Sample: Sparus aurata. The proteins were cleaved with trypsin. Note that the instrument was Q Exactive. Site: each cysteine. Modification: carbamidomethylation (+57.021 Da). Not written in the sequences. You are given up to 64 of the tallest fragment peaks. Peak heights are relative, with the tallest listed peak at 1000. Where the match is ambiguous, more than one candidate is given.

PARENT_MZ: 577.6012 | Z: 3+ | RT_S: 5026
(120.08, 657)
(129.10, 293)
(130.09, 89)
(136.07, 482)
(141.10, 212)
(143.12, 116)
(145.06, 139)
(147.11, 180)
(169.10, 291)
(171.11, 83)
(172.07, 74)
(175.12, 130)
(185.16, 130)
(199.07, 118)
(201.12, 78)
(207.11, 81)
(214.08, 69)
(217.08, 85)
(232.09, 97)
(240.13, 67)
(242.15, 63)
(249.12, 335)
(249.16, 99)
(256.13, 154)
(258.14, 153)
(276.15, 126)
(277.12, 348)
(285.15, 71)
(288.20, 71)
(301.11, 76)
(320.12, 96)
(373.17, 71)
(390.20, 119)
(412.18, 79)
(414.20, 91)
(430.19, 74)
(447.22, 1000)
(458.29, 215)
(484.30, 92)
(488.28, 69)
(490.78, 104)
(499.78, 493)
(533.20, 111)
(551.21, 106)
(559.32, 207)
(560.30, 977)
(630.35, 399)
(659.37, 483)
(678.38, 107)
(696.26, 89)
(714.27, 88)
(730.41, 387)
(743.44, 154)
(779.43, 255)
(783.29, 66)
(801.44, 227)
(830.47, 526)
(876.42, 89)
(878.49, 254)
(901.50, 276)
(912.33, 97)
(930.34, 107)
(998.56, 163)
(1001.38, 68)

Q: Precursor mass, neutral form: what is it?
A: With 1.00728 as the proton mass, (m/z − 1.00728) × 3 = 1729.782 Da.

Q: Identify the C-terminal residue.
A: It is lysine (K).

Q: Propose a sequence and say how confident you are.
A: SGSFGDYSEAAVIGNEK - almost certain

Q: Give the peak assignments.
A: 147.11 [y1] | 276.15 [y2] | 390.20 [y3] | 447.22 [y4] | 560.30 [y5] | 659.37 [y6] | 730.41 [y7] | 801.44 [y8] | 145.06 [b2] | 232.09 [b3] | 551.21 [b6] | 714.27 [b7] | 930.34 [b9] | 1001.38 [b10] | 129.10 [y1-H2O] | 130.09 [y1-NH3] | 258.14 [y2-H2O] | 373.17 [y3-NH3] | 430.19 [y4-NH3] | 214.08 [b3-H2O] | 533.20 [b6-H2O] | 696.26 [b7-H2O] | 783.29 [b8-H2O] | 912.33 [b9-H2O] | 143.12 [int AV-CO] | 171.11 [int AV] | 172.07 [int GN] | 199.07 [int SE-H2O] | 217.08 [int SE] | 242.15 [int AAV] | 285.15 [int IGN] | 301.11 [int GNE] | 320.12 [int FGD] | 414.20 [int IGNE] | 120.08 [immonium F] | 136.07 [immonium Y]

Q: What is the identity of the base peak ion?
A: The ion observed at m/z 447.22 is y4. It represents the last 4 residues (GNEK), charge 1+.

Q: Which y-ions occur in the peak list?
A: y1, y2, y3, y4, y5, y6, y7 and y8.